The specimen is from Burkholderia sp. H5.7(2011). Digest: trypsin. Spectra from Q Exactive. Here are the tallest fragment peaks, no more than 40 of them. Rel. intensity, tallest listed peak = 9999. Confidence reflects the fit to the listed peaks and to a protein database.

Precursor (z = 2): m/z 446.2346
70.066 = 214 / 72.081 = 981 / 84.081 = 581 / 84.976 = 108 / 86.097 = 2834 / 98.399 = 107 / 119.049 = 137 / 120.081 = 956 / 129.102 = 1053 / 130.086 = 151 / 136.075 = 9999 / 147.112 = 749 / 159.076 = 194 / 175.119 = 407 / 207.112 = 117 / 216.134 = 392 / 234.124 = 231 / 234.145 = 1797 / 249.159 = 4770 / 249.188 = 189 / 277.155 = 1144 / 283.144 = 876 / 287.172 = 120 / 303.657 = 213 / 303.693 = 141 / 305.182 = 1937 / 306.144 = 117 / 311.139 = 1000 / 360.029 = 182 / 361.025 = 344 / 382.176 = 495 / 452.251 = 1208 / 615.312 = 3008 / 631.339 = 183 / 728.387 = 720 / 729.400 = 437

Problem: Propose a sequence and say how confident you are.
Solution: {"YLYFASK": "near certain"}

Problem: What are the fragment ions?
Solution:
y1 147.112
y2 234.145
y3 305.182
y4 452.251
y5 615.312
y6 728.387
b2 277.155
y1-H2O 129.102
y1-NH3 130.086
y2-H2O 216.134
y3-H2O 287.172
a2 249.159
internal-AS 159.076
internal-YF-CO 283.144
internal-FAS 306.144
internal-YF 311.139
internal-YFA 382.176
K-NH3 immonium 84.081
L/I immonium 86.097
F immonium 120.081
Y immonium 136.075